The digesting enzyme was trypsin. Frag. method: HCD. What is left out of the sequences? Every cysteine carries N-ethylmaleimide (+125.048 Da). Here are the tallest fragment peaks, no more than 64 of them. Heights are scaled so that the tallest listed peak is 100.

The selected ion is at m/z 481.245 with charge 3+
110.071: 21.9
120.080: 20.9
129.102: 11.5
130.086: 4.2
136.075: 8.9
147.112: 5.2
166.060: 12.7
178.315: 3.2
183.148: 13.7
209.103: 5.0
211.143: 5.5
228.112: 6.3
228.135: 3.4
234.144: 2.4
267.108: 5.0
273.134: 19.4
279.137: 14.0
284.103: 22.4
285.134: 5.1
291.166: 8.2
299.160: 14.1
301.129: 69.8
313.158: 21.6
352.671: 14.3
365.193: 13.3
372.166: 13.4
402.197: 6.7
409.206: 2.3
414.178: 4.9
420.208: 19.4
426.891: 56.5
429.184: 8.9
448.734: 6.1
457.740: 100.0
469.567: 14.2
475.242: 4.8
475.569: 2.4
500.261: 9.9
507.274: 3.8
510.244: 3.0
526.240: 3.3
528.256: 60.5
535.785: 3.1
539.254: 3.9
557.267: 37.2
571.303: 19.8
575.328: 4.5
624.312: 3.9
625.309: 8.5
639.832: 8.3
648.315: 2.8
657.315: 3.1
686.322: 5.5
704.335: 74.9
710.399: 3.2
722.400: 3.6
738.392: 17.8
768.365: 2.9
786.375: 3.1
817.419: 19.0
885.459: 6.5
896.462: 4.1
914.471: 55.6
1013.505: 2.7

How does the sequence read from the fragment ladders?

With a charge of 3+, the precursor at m/z 481.245 amounts to 1440.713 Da as a neutral molecule.

y ions: C-terminus first, starting mass water plus a proton (19.018):
y1 147.112: +128.094 = K
y2 234.144: +87.032 = S
y3 291.166: +57.022 = G
y4 420.208: +129.042 = E
y5 557.267: +137.059 = H
y6 704.335: +147.068 = F
y7 817.419: +113.084 = L/I
y8 914.471: +97.052 = P
MH+ minus the last y ion: 527.25 = a gap that this step does not resolve

From the N-terminus, the b series, with one proton (1.007) as its origin:
b2 301.129: +300.122 = maybe H + Y, or N + W; order not shown
b3 372.166: +71.037 = A
b4 429.184: +57.018 = G
b5 528.256: +99.072 = V
b6 625.309: +97.053 = P
b7 738.392: +113.083 = L/I
b8 885.459: +147.067 = F

So far the sequence reads <gap 300.122>AGVPLFHEGSK, with masses in place of the unread parts. L is written for L/I.

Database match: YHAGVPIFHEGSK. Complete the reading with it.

YH weighs 300.122, for the gap of 300.122.
Its calculated mass is 1440.715 Da, and the precursor gives 1440.713.

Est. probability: 99%
Peaks accounted for: 110.071 (imm H); 120.080 (imm F); 129.102 (y1-H2O); 130.086 (y1-NH3); 136.075 (imm Y); 147.112 (y1); 183.148 (int. PI-CO); 209.103 (int. HA); 211.143 (int. PI); 228.135 (int. AGV); 234.144 (y2); 267.108 (int. HE); 273.134 (a2); 279.137 (y5++); 285.134 (int. FH); 291.166 (y3); 301.129 (b2); 313.158 (b6++); 352.671 (y6++); 365.193 (int. HAGV); 372.166 (b3); 402.197 (y4-H2O); 414.178 (int. FHE); 420.208 (y4); 426.891 (y12+++); 429.184 (b4); 448.734 (y8-H2O++); 457.740 (y8++); 475.242 (parent-H2O+++); 475.569 (parent-NH3+++); 500.261 (a5); 507.274 (y9++); 510.244 (b5-H2O); 528.256 (b5); 535.785 (y10++); 539.254 (y5-H2O); 557.267 (y5); 571.303 (y11++); 624.312 (int. PIFHE); 625.309 (b6); 639.832 (y12++); 648.315 (b12++); 686.322 (y6-H2O); 704.335 (y6); 710.399 (a7); 738.392 (b7); 817.419 (y7); 885.459 (b8); 896.462 (y8-H2O); 914.471 (y8)